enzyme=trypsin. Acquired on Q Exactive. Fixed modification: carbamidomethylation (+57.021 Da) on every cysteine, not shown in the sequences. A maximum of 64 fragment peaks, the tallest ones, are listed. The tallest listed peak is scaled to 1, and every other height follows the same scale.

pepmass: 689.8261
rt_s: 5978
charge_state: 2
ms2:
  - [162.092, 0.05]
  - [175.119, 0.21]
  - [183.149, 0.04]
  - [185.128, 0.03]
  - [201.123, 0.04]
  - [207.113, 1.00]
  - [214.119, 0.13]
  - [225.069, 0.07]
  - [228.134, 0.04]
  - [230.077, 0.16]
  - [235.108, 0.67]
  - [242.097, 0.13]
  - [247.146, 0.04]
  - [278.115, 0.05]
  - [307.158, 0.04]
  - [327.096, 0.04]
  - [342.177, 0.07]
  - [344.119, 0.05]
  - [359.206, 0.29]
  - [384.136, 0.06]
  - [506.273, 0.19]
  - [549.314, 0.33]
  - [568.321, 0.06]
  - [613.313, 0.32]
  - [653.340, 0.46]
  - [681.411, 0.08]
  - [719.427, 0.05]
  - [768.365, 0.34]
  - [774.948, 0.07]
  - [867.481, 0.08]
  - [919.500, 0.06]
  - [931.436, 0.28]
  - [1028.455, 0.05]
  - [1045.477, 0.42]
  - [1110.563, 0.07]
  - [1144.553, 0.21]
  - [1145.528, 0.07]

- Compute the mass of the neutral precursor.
  1377.638 Da, obtained as 2 × (m/z − 1.00728).

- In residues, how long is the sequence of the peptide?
  Residues: 11.

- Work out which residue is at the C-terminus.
  Arginine [R].

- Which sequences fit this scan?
  SFVNYDFFPSR (confident, 99%)

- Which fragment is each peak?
  y1+ at 175.119 | a2+ at 207.113 | internal VN at 214.119 | b2+ at 235.108 | internal FV at 247.146 | internal NY at 278.115 | y3-NH3+ at 342.177 | y3+ at 359.206 | y4+ at 506.273 | y5+ at 653.340 | y6+ at 768.365 | y7+ at 931.436 | y8-NH3+ at 1028.455 | y8+ at 1045.477 | y9+ at 1144.553

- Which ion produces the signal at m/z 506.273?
  The peak at m/z 506.273 belongs to y4+, i.e. the last 4 residues (FPSR), charge 1+.

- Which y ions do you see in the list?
  y1, y3, y4, y5, y6, y7, y8 and y9.

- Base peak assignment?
  The ion a2+ accounts for m/z 207.113: the first 2 residues (SF), charge 1+, minus CO.

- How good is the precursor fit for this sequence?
  The theoretical value, m/z 689.8250, yields a relative error of +1.7 ppm.